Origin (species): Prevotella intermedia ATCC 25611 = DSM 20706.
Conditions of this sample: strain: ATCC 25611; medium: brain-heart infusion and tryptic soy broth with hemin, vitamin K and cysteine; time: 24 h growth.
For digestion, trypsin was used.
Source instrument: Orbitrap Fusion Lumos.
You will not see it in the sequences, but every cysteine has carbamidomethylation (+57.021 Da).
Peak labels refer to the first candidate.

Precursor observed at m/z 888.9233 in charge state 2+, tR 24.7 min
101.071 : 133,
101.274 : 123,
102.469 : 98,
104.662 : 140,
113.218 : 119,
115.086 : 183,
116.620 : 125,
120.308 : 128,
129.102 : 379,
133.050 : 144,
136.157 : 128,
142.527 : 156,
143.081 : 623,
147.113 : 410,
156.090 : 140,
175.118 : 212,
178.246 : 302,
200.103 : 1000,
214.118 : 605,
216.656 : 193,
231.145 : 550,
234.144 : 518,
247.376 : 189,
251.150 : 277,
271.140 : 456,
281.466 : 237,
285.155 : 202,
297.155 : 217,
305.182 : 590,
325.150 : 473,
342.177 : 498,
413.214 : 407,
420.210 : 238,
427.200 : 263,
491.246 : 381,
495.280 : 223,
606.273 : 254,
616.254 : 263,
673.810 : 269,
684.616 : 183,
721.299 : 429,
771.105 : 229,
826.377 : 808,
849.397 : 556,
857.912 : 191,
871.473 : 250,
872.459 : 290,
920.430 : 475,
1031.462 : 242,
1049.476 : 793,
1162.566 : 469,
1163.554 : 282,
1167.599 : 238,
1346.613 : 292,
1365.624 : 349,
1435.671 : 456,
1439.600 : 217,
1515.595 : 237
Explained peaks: none made
First choice: unknown
Neutral mass: 1775.832 Da